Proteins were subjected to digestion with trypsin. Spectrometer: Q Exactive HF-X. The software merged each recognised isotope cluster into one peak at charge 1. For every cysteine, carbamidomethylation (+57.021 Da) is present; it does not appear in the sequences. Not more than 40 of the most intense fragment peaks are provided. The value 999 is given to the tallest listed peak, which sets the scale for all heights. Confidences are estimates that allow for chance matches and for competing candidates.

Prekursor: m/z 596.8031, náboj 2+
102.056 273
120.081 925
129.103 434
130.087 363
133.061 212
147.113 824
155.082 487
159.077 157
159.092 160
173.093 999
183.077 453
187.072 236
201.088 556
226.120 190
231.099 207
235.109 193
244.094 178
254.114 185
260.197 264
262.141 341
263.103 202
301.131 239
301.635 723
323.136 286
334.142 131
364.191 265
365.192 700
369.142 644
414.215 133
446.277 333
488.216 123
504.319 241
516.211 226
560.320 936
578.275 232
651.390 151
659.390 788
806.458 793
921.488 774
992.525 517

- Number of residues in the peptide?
  Residues: 10.

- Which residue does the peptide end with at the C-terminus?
  K, that is, lysine.

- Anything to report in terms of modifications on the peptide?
  None to report.

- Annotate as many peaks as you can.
  102.056 = a1, 120.081 = Imm-F, 129.103 = y1-H2O, 130.087 = y1-NH3, 147.113 = y1, 159.077 = internal-AD-CO, 159.092 = Imm-W, 173.093 = a2, 183.077 = b2-H2O, 187.072 = internal-AD, 201.088 = b2, 235.109 = internal-DF-CO, 254.114 = b3-H2O, 260.197 = y2, 263.103 = internal-DF, 301.131 = internal-NW, 334.142 = internal-ADF, 369.142 = b4-H2O, 414.215 = internal-NWL, 446.277 = y3, 516.211 = b5-H2O, 560.320 = y4, 659.390 = y5, 806.458 = y6, 921.488 = y7, 992.525 = y8

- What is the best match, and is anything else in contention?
  EAADFVNWLK
ID confidence: 0.99

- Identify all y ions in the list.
  y1, y2, y3, y4, y5, y6, y7 and y8.

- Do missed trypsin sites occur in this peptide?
  Missed sites: 0.

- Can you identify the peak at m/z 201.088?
  At m/z 201.088: b2, corresponding to the first 2 residues (EA), charge 1+.

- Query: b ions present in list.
  b2.